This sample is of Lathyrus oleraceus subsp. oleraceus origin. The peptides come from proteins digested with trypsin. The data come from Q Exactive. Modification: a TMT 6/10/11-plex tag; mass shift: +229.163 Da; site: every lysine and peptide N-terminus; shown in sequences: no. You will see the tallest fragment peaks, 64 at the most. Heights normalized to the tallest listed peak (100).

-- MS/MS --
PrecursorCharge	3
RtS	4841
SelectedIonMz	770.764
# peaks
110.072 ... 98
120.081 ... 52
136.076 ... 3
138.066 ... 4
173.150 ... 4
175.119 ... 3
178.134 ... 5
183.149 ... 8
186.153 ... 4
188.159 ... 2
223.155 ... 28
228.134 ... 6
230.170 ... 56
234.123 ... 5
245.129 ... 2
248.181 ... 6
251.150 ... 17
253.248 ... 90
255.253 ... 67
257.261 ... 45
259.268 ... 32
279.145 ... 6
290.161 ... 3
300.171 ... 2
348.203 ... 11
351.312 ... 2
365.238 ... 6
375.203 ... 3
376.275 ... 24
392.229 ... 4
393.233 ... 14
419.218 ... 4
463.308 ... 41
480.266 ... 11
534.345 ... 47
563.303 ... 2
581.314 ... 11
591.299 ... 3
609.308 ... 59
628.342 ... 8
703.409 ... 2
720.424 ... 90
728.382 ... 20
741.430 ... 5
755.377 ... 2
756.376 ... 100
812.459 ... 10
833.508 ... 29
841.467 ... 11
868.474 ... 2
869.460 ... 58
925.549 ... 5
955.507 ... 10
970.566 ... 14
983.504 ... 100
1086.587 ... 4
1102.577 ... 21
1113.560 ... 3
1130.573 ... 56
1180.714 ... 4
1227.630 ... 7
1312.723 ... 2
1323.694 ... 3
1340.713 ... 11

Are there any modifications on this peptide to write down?
No.

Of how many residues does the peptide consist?
15 amino acid residues.

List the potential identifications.
YSEFINFPIHIWASK (very strong, 99%)

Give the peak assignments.
| m/z | ion |
|---|---|
| 376.275 | y1 |
| 463.308 | y2 |
| 534.345 | y3 |
| 720.424 | y4 |
| 833.508 | y5 |
| 970.566 | y6 |
| 1180.714 | y8 |
| 393.233 | b1 |
| 480.266 | b2 |
| 609.308 | b3 |
| 756.376 | b4 |
| 869.460 | b5 |
| 983.504 | b6 |
| 1130.573 | b7 |
| 1227.630 | b8 |
| 1340.713 | b9 |
| 223.155 | y2-H2O^2 |
| 591.299 | b3-H2O |
| 1323.694 | b9-NH3 |
| 365.238 | a1 |
| 581.314 | a3 |
| 728.382 | a4 |
| 841.467 | a5 |
| 955.507 | a6 |
| 1102.577 | a7 |
| 228.134 | internal-IN |
| 245.129 | internal-FP |
| 251.150 | internal-IH |
| 300.171 | internal-IW |
| 348.203 | internal-PIH |
| 375.203 | internal-FIN |
| 110.072 | H immonium |
| 120.081 | F immonium |
| 136.076 | Y immonium |
| 230.170 | cleaved tag |

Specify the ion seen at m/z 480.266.
m/z 480.266 is labelled b2, which refers to the first 2 residues (YS), charge 1+.

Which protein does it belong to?
Endoplasmin homolog (KIW84_060072, A0A9D4VYL1, Pisum sativum), residues 274 to 288.